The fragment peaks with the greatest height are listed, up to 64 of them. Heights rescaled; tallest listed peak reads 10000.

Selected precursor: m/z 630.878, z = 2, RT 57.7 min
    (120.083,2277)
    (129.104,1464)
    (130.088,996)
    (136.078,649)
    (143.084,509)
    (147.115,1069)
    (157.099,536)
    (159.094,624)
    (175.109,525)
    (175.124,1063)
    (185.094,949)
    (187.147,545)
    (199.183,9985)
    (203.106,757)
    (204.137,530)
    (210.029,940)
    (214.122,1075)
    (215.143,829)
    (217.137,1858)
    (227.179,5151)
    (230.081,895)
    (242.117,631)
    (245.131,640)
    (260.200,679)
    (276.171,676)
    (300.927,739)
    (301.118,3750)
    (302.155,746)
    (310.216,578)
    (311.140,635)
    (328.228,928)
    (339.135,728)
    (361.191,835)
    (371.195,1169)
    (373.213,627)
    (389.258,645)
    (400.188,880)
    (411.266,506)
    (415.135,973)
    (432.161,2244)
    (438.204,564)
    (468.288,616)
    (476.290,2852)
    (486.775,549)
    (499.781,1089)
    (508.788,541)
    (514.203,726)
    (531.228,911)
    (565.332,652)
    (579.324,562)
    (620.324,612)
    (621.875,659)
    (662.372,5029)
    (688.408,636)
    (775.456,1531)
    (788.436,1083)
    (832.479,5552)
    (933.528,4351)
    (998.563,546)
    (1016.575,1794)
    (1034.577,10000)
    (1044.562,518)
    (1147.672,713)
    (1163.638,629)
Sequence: LLTTGLWSLTR
Certainty: 99%
Calculated monoisotopic mass: 1259.7238 Da
Residues the ladder does not order: none
Matched peaks: y1 175.12, y2 276.17, y3 389.26, y4 476.29, y5 662.37, y6 775.46, y7 832.48, y8 933.53, y9 1034.58, y10 1147.67, b2 227.18, b3 328.23, y9-H2O 1016.58, y9-H2O^2 508.79, y10-H2O^2 565.33, b3-H2O 310.22, b4-H2O 411.27, b5-H2O 468.29, a2 199.18, prec-H2O^2 621.88, internal TT-CO 175.11, internal TT-H2O 185.09, internal LT-CO 187.15, internal TT 203.11, internal LT 215.14, internal LTTG 373.21, imm W 159.09

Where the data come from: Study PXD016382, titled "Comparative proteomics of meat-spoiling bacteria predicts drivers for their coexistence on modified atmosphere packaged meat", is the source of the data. Sample conditions: material: bacterial cells; medium: meat simulation medium; time: exponential growth phase. Cleavage enzyme: trypsin. MS2 spectra: HCD, acquired on Q Exactive HF-X.